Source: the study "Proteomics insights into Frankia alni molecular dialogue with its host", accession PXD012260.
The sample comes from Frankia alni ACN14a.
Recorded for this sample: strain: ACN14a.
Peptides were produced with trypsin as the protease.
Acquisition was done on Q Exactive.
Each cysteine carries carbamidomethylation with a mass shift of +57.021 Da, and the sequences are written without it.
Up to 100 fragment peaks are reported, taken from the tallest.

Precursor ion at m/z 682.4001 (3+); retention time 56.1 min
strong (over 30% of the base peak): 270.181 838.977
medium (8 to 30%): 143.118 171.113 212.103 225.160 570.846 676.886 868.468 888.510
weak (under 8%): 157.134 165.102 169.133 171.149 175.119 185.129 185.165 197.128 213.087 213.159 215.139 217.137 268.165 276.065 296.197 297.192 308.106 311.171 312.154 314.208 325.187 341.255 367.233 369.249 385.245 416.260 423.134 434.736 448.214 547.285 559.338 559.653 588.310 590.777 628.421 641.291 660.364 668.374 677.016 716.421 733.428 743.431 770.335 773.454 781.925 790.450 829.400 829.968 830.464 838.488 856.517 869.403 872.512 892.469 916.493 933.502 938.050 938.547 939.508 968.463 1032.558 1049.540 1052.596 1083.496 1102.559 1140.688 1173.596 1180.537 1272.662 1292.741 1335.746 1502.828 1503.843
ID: GLVVPNIPDAGRLDLVGLAR
Estimated confidence: high
Molecular formula: C91H157N27O26
Source protein: Dihydrolipoamide acetyltransferase component of pyruvate dehydrogenase complex (aceF, Q0RUI8)
Position in protein: 410-429
Residues whose order the peaks leave open: G1-L2, P8-D9, A10-D14, L15-V16, G17-A19
Assigned peaks: 838.977 is y(16)^2+ | 270.181 is b(3) | 676.886 is y(13)^2+ | 570.846 is y(11)^2+ | 212.103 is internal PN | 171.113 is b(2) | 888.510 is y(17)^2+ | 143.118 is a(2) | 628.421 is y(6) | 790.450 is y(15)^2+ | 175.119 is y(1) | 325.187 is internal PNI | 1335.746 is y(13)-NH3 | 938.547 is y(18)^2+ isotope | 733.428 is y(14)^2+ | 830.464 is y(16)-NH3^2+ | 938.050 is y(18)^2+ | 169.133 is internal VP-CO | 296.197 is internal VVP | 341.255 is a(4) | 197.128 is internal VP | 213.087 is internal PD | 773.454 is b(8)-NH3 | 369.249 is b(4) | 157.134 is internal LA-CO | 829.968 is y(16)-H2O^2+ | 668.374 is y(13)-NH3^2+ | 185.129 is internal LA | 213.159 is internal LV | 416.260 is y(4) | 185.165 is internal LV-CO | 1140.688 is y(11) | 311.171 is internal VPN
Another precursor seems to contribute: VRELFAVGDDAVLLVASDR [z=3] - 448.214 is y(4) | 547.285 is y(5) | 660.364 is y(6) | 1102.559 is b(10) | 1173.596 is b(11) | 1272.662 is b(12)